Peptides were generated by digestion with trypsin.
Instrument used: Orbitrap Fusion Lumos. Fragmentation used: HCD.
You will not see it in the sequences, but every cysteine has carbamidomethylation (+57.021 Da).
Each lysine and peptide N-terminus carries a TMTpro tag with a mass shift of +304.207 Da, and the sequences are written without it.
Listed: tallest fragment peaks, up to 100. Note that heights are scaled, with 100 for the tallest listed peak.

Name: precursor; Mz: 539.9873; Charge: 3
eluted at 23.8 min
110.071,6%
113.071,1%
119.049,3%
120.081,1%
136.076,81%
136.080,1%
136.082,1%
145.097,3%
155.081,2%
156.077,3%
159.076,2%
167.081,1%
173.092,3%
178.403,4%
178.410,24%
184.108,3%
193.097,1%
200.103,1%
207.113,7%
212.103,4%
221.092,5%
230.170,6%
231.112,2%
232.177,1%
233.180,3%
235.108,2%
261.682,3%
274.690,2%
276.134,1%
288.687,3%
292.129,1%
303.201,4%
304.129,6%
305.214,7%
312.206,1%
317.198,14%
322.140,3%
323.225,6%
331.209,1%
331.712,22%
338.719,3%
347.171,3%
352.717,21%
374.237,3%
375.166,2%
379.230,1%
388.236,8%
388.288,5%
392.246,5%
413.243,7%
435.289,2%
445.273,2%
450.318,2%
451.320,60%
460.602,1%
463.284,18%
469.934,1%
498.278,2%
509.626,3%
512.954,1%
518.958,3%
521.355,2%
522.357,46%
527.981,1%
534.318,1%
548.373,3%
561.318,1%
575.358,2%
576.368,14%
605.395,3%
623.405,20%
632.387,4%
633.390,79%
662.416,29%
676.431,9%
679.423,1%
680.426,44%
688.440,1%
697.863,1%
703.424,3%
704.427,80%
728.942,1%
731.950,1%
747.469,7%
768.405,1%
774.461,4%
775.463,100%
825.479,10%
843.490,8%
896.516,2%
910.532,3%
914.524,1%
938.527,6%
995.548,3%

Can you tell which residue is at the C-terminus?
Lysine, i.e. K.

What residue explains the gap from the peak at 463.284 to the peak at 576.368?
The gap comes to 113.084. The residue that fits is leucine or isoleucine (L/I), residue mass 113.084.

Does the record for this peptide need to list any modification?
No, there is none to report.

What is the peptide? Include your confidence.
SALGAAYGTAK [99%]

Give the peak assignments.
imm Y 136.08, TA-CO internal 145.10, TA-H2O internal 155.08, GT internal 159.08, TA internal 173.09, YG-CO internal 193.10, GAA internal 200.10, AY-CO internal 207.11, YG internal 221.09, AY internal 235.11, y2++ 261.68, AYG internal 292.13, y3-H2O++ 303.20, YGT-H2O internal 304.13, tag ion 305.21, y3++ 312.21, YGT internal 322.14, y4-H2O++ 331.71, b1+ 392.25, y5-H2O++ 413.24, a2+ 435.29, b2-H2O+ 445.27, y1+ 451.32, b2+ 463.28, y2+ 522.36, a3+ 548.37, b3+ 576.37, y3-H2O+ 605.40, y3+ 623.41, b4+ 633.39, y4-H2O+ 662.42, a5+ 676.43, y4+ 680.43, b5+ 704.43, a6+ 747.47, b6+ 775.46, y5-H2O+ 825.48, y5+ 843.49, y6-H2O+ 896.52, a7+ 910.53, y6+ 914.52, b7+ 938.53, b8+ 995.55

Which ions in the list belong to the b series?
b1, b2, b3, b4, b5, b6, b7 and b8.

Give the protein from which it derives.
V-type proton ATPase 16 kDa proteolipid subunit c (ATP6V0C, P27449), residues 26 to 36.

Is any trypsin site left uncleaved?
Zero missed sites.